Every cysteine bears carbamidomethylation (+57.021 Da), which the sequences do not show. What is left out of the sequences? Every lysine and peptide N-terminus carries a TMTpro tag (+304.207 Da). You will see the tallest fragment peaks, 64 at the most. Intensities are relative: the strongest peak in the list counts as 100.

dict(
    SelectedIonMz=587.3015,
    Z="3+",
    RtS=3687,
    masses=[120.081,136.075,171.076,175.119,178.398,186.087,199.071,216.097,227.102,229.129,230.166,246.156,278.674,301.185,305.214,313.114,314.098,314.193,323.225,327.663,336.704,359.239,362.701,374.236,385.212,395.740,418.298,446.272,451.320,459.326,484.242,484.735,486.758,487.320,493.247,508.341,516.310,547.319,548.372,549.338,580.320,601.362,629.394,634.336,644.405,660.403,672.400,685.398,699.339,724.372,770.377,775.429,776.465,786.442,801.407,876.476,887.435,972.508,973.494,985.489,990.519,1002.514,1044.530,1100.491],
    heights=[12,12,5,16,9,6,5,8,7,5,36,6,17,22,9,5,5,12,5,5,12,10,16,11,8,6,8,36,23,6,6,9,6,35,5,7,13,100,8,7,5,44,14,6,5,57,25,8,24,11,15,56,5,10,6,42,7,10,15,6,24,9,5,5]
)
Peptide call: S(ph)LNANTDITSLAR (almost certain)
PTMs: phosphorylation on S1
Monoisotopic mass: 1758.8838 Da
Share of listed intensity explained: 60%
Bond coverage: 10 of 12
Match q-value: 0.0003
Protein: Kinesin-associated protein 3 (KIFAP3, Q92845)
Position in protein: 60-72
Protein's organism: Homo sapiens
Neutral mass: 1758.883 Da
Residues the ladder does not order: S1-N3
Peak assignments:
- 175.119: y1
- 186.087: internal NA
- 216.097: internal NT
- 229.129: y2-NH3
- 246.156: y2
- 305.214: cleaved tag
- 359.239: y3
- 446.272: y4
- 486.758: y9-H2O 2+
- 487.320: b2-H3PO4
- 547.319: y5
- 601.362: b3-H3PO4
- 660.403: y6
- 672.400: b4-H3PO4
- 699.339: b3
- 770.377: b4
- 775.429: y7
- 786.442: b5-H3PO4
- 876.476: y8
- 972.508: y9-H2O
- 973.494: y9-NH3
- 990.519: y9
- 1002.514: b7-H3PO4
- 1044.530: y10-NH3
- 1100.491: b7

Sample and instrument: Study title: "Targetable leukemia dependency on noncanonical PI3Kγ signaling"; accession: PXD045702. The sample is from Homo sapiens. Sample details: extract: phosphopeptide enrichment (Fe-NTA). Digestion protease: trypsin. Acquisition: HCD on Orbitrap Fusion Lumos.